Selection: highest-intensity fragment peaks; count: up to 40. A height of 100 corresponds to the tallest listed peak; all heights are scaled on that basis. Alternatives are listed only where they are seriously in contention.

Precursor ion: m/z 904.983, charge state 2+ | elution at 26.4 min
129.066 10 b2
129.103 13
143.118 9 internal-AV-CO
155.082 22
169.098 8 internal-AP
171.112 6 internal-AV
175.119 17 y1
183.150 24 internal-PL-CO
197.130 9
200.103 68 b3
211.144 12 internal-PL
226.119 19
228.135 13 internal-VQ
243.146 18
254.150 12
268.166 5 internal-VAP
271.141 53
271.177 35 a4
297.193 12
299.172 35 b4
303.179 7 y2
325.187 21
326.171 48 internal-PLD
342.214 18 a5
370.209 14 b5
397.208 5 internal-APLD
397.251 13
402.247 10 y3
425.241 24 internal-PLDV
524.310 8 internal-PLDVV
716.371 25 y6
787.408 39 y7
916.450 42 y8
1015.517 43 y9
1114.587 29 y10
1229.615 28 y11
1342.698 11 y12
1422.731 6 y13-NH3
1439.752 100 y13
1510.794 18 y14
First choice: AGAVAPLDVVEAGQEVQR
Probability correct: 0.99
Modified residues: none
Theoretical neutral mass: 1807.9428 Da
Matched intensity: 79%
Bonds covered: 14 of 17
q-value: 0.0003
From protein: Putative Outer membrane efflux protein (NITMOv2_4293, A0A0K2GI97)
Location: 225-242
Protein's organism: Nitrospira moscoviensis
Observed mass: 1807.951 Da
Residues whose order the peaks leave open: A1-G2, G13-E15

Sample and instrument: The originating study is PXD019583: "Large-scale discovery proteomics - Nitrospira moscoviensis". The sample derives from Nitrospira moscoviensis. The protease used was trypsin. Acquisition instrument: Q Exactive.